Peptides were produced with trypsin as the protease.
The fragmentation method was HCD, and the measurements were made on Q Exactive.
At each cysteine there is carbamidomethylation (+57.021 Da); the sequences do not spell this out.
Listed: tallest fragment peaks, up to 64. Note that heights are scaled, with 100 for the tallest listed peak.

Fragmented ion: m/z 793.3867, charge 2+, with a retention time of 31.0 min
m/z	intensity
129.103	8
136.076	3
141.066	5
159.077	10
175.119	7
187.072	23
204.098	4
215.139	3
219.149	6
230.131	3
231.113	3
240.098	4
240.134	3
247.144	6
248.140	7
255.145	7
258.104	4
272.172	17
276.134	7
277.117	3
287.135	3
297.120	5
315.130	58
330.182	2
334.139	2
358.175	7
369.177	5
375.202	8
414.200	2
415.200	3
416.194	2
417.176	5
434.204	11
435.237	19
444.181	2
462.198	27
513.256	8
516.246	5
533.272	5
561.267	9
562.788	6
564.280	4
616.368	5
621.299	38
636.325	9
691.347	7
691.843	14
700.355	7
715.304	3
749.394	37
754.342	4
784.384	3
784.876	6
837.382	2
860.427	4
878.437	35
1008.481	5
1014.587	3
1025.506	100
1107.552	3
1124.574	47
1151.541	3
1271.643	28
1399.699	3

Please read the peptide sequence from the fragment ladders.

For precursor m/z 793.3867 and charge 2+: neutral mass 1584.759 Da.

y series from the C-terminal end, starting value H2O + H+ (19.018):
y1 175.119: +156.101 = R
y2 272.172: +97.053 = P
y3 435.237: +163.065 = Y
y4 564.280: +129.043 = E
y5 621.299: +57.019 = G
y6 749.394: +128.095 = K
y7 878.437: +129.043 = E
y8 1025.506: +147.069 = F
y9 1124.574: +99.068 = V
y10 1271.643: +147.069 = F
y11 1399.699: +128.056 = Q
Final y -> MH+: 186.07 = a gap that fits W, or A + D, or E + G (order open)

b series from the N-terminal end, starting value H+ (1.007):
b? 187.072: +186.065 = a gap that fits W, or A + D, or E + G (order open)
b? 315.130: +128.058 = Q
b? 462.198: +147.068 = F
b? 561.267: +99.069 = V
b? 837.382: +276.115 = a gap that fits E + F (order open)
b? 1151.541: +314.159 = a gap that fits K + W (order open)
Final b -> MH+ less water: 416.21 = a gap that this step does not resolve

Combined: [186.065 Da]QFVFEKGEYPR. These steps give only the mass of each gap.

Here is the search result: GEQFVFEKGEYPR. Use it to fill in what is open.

The gap of 186.065 is GE, calculated 186.064.
The whole peptide comes to 1584.757 Da, against 1584.759 measured.

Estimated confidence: 0.99
Ions assigned: {"y1+": 175.119, "y2+": 272.172, "y3+": 435.237, "y4+": 564.280, "y5+": 621.299, "y6+": 749.394, "y6++": 375.202, "y7+": 878.437, "y8+": 1025.506, "y8++": 513.256, "y9+": 1124.574, "y9++": 562.788, "y10+": 1271.643, "y10++": 636.325, "y11+": 1399.699, "y11++": 700.355, "b2+": 187.072, "b3+": 315.130, "b4+": 462.198, "b5+": 561.267, "b7+": 837.382, "b10+": 1151.541, "y2-NH3+": 255.145, "y7-H2O+": 860.427, "y8-NH3+": 1008.481, "y9-NH3+": 1107.552, "y11-H2O++": 691.347, "y11-NH3++": 691.843, "b3-H2O+": 297.120, "a2+": 159.077, "a3+": 287.135, "a4+": 434.204, "a5+": 533.272, "prec-H2O++": 784.384, "prec-NH3++": 784.876, "int FV-CO": 219.149, "int FV": 247.144, "int QF-CO": 248.140, "int QF": 276.134, "int FE": 277.117, "Imm-Y": 136.076}